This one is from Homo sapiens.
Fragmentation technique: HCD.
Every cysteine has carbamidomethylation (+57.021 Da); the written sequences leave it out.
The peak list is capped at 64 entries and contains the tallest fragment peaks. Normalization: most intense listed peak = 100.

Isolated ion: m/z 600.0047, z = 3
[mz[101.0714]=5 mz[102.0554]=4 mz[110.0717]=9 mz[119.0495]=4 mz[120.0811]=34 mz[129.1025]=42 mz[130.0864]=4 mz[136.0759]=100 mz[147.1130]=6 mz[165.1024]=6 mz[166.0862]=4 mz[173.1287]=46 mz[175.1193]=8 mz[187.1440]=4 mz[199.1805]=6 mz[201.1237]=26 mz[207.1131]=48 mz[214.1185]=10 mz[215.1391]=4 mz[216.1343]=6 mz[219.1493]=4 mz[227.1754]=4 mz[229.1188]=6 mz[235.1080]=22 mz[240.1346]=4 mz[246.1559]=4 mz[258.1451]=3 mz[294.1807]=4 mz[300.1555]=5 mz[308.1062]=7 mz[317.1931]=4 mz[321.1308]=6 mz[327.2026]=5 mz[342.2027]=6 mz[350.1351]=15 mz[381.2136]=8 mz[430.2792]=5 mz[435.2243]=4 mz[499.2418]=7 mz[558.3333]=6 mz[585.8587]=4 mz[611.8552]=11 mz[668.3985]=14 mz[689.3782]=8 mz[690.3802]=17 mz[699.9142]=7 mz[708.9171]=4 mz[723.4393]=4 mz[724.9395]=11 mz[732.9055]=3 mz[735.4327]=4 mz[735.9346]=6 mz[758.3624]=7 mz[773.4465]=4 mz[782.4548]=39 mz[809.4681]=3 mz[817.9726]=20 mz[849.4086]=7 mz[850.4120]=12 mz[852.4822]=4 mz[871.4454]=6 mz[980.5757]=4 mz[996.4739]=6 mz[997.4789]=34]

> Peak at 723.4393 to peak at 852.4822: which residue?
A difference of 129.0429 is observed; it matches glutamate (E), residue mass 129.0426.

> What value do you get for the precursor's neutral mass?
M = (m/z − 1.00728) × 3 = 1796.992 Da.

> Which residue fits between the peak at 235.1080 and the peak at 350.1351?
The gap is 115.0271, which matches aspartate (D), residue mass 115.0269.

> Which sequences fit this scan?
YADLLLEKETLKSKF (0.99)

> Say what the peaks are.
mz,ion
136.0759,Imm-Y
207.1131,a2
782.4548,y13²⁺
120.0811,Imm-F
201.1237,DL-CO internal
235.1080,b2
817.9726,y14²⁺
350.1351,b3
668.3985,y11²⁺
724.9395,y12²⁺
611.8552,y10²⁺
381.2136,y3
199.1805,LL-CO internal
216.1343,KS internal
229.1188,DL internal
342.2027,DLL internal
300.1555,ADL internal
227.1754,LL internal
723.4393,y6
102.0554,Imm-E
240.1346,EK-H2O internal
980.5757,y8
166.0862,y1
294.1807,y2
773.4465,y13-H2O²⁺
215.1391,TL internal
852.4822,y7
187.1440,TL-CO internal
258.1451,EK internal

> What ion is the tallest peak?
m/z 136.0759 is Imm-Y: the immonium ion of tyrosine.

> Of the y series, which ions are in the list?
y1, y2, y3, y6, y7, y8, y10, y11, y12, y13 and y14.